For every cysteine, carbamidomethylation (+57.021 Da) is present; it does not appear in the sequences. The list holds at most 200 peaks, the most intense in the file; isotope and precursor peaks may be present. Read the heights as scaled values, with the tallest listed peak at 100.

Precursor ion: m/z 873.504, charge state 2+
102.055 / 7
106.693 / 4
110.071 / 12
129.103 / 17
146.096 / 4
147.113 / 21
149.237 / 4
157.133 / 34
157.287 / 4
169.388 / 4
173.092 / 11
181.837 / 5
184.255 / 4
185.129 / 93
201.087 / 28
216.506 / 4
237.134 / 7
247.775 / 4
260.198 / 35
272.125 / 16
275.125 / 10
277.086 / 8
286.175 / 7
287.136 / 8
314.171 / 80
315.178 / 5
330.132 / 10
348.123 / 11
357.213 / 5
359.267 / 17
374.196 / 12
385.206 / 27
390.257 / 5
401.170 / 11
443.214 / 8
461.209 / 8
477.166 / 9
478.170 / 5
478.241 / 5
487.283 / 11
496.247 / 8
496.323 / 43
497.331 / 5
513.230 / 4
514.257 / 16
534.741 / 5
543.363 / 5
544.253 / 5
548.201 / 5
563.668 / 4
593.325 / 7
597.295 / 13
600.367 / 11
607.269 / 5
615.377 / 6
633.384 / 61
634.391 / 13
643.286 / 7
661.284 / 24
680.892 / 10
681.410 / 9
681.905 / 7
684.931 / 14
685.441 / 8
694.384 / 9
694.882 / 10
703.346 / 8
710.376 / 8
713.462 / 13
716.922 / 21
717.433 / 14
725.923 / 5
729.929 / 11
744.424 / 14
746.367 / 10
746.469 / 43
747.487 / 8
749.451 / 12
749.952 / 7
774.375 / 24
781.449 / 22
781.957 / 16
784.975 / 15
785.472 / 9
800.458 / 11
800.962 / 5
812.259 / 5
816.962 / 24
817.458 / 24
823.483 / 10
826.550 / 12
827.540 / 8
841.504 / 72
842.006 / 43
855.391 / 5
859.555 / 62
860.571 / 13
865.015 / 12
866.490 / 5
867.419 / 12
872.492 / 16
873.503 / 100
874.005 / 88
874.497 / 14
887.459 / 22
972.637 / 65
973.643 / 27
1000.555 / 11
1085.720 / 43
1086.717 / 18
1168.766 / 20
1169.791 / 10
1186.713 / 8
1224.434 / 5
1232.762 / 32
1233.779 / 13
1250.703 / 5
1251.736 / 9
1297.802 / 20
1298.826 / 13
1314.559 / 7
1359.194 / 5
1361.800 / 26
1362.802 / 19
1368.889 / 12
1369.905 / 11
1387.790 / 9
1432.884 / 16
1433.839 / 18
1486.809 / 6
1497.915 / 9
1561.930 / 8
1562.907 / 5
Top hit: LAEAEM(ox)LLLLHHVLK
Probability correct: 99%
Runners-up: none
Mods: oxidation on M6
Monoisotopic mass: 1744.9910 Da
Share of listed intensity explained: 73%
Bonds covered: 14 of 14
Fragment annotation: 102.055 E immonium, 110.071 H immonium, 129.103 y1-H2O, 147.113 y1, 157.133 a2, 173.092 internal AE-CO, 185.129 b2, 201.087 internal AE, 237.134 internal HV, 260.198 y2, 272.125 internal AEA, 275.125 internal HH, 277.086 internal EM(ox), 286.175 a3, 314.171 b3, 330.132 internal EAE, 348.123 internal AEM(ox), 357.213 a4, 359.267 y3, 374.196 internal HHV, 385.206 b4, 401.170 internal AEAE, 461.209 internal AEM(ox)L, 477.166 internal EAEM(ox), 478.170 internal EAEM(ox) isotope, 496.247 b5-H2O, 496.323 y4, 497.331 y4 isotope, 514.257 b5, 543.363 y9^2+, 633.384 y5, 634.391 y5 isotope, 643.286 b6-H2O, 661.284 b6, 681.410 y11^2+, 694.384 b12^2+, 694.882 b12^2+ isotope, 710.376 b7-CH4SO, 716.922 y12^2+, 746.469 y6, 774.375 b7, 781.449 y13^2+, 781.957 y13^2+ isotope, 800.458 b14^2+, 800.962 b14^2+ isotope, 816.962 y14^2+, 817.458 y14^2+ isotope, 841.504 precursor-CH4SO^2+, 842.006 precursor-CH4SO^2+ isotope, 859.555 y7, 873.503 precursor^2+, 874.005 precursor^2+ isotope, 887.459 b8, 972.637 y8, 973.643 y8 isotope, 1000.555 b9, 1085.720 y9, 1086.717 y9 isotope, 1168.766 y10-CH4SO, 1232.762 y10, 1250.703 b11, 1297.802 y11-CH4SO, 1361.800 y11, 1362.802 y11 isotope, 1486.809 b13

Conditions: Source organism: Homo sapiens. The proteins underwent trypsin digestion. The method of fragmentation was HCD.